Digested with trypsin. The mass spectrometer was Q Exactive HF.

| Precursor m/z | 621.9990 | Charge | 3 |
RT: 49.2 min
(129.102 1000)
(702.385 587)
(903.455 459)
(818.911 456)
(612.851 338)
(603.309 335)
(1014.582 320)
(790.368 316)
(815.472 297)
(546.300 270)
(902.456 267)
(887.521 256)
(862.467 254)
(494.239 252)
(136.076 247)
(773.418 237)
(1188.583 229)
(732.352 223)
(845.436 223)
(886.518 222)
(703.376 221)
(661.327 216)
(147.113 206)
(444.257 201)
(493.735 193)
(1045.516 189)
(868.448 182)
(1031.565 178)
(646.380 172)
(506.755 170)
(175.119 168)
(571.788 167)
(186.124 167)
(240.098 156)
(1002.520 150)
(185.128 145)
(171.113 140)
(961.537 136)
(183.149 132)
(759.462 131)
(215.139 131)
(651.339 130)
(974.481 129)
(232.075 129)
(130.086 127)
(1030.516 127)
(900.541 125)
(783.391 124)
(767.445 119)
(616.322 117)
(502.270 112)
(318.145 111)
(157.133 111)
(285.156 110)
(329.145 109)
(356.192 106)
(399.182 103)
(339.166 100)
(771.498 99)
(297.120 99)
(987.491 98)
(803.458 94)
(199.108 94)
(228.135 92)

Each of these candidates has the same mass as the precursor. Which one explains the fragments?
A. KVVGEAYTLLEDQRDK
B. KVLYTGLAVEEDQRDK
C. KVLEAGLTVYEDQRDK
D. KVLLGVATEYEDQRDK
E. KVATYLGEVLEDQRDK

E, namely KVATYLGEVLEDQRDK.

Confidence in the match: confident
Fragment ions:
129.10,y1-H2O
130.09,y1-NH3
136.08,Imm-Y
147.11,y1
546.30,y4
616.32,precursor-NH3+++
651.34,y11++
661.33,y5
783.39,y13++
790.37,y6
818.91,y14++
845.44,b8-NH3
862.47,b8
868.45,y15++
903.46,y7
961.54,b9
1002.52,y8
1188.58,y10